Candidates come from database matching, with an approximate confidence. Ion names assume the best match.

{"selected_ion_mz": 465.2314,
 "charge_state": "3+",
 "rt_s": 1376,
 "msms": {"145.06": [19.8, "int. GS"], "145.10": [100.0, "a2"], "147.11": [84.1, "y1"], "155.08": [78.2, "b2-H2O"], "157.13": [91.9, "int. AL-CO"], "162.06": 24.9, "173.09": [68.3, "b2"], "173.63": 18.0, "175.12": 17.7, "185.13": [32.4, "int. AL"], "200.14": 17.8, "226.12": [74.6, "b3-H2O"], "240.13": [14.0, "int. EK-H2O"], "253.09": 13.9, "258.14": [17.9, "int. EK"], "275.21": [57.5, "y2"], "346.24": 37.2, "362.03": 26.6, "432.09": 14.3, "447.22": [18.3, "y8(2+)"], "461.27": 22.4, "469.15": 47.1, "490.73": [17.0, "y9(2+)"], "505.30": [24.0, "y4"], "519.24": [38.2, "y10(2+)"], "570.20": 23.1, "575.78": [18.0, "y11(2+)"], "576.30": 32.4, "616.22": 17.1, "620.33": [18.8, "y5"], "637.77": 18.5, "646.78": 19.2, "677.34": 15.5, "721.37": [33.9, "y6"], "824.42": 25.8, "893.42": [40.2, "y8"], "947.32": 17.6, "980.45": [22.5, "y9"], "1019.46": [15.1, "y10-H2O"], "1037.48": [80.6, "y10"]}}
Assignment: ATALGSGDTDTEKK (99%)
Mods: none | Calculated monoisotopic mass: 1392.6733 Da | Error: -0.6 ppm | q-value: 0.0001 | Precursor neutral mass: 1392.672 Da

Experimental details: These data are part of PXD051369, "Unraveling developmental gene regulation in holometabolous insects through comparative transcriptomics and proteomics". Sample origin: Bombyx mori. Conditions of this sample: material: whole animal; time: egg, freshly laid (white); stage: egg. Digestion enzyme: trypsin. Instrument used: Orbitrap Exploris 480. Fragmentation used: HCD.